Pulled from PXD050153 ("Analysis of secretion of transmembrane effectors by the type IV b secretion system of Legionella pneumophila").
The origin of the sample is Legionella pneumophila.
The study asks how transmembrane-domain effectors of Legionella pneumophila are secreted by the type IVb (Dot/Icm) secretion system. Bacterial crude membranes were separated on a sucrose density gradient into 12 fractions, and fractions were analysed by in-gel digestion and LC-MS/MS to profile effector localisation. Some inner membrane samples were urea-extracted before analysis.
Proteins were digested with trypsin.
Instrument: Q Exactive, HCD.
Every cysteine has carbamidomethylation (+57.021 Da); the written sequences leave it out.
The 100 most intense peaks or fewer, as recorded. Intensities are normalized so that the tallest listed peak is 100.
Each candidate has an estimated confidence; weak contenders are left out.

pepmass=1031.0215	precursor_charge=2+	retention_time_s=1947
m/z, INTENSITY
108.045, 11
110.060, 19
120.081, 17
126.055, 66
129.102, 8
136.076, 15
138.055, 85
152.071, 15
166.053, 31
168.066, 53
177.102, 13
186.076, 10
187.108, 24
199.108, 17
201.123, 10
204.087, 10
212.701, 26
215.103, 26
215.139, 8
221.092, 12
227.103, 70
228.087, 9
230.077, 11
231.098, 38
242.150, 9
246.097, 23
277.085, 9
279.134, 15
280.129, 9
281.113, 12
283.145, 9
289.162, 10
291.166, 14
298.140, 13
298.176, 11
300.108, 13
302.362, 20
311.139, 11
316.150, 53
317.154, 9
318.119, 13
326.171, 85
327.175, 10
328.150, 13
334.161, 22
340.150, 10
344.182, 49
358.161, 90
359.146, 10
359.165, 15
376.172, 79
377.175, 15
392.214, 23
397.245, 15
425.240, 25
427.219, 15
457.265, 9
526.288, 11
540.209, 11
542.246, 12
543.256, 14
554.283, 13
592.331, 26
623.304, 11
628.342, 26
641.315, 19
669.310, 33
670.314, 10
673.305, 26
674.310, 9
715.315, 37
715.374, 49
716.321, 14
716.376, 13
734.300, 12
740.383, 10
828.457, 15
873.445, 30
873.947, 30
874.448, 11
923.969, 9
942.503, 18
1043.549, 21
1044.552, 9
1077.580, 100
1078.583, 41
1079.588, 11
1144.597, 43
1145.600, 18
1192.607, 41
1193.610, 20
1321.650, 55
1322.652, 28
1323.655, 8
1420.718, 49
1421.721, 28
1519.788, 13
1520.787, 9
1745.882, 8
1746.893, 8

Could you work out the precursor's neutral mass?
Multiplying (m/z − 1.00728) by 2 gives a neutral mass of 2060.028 Da.

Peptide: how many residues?
Residue count: 20.

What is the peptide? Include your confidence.
DVTPEVVEN[+0.9840]PTSTVSLTGSK
Confidence: 99%

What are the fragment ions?
129.102 (y1-H2O), 187.108 (a2), 215.103 (b2), 291.166 (y3), 298.140 (b3-H2O), 298.176 (internal-VTP), 316.150 (b3), 317.154 (b3 13C), 326.171 (internal-PEV), 327.175 (internal-PEV 13C), 328.150 (internal-TPE), 392.214 (y4), 425.240 (internal-PEVV), 427.219 (internal-VTPE), 542.246 (b5), 554.283 (internal-PEVVE), 592.331 (y6), 623.304 (b6-H2O), 641.315 (b6), 669.310 (internal-PEVVEN[+0.9840]), 670.314 (internal-PEVVEN[+0.9840] 13C), 740.383 (b7), 873.445 (y17(2+)), 873.947 (y17(2+) 13C), 874.448 (y17(2+) 13C2), 923.969 (y18(2+)), 1077.580 (y11), 1078.583 (y11 13C), 1079.588 (y11 13C2), 1192.607 (y12), 1193.610 (y12 13C), 1321.650 (y13), 1322.652 (y13 13C), 1323.655 (y13 13C2), 1420.718 (y14), 1421.721 (y14 13C), 1519.788 (y15), 1520.787 (y15 13C), 1745.882 (y17), 1746.893 (y17 13C)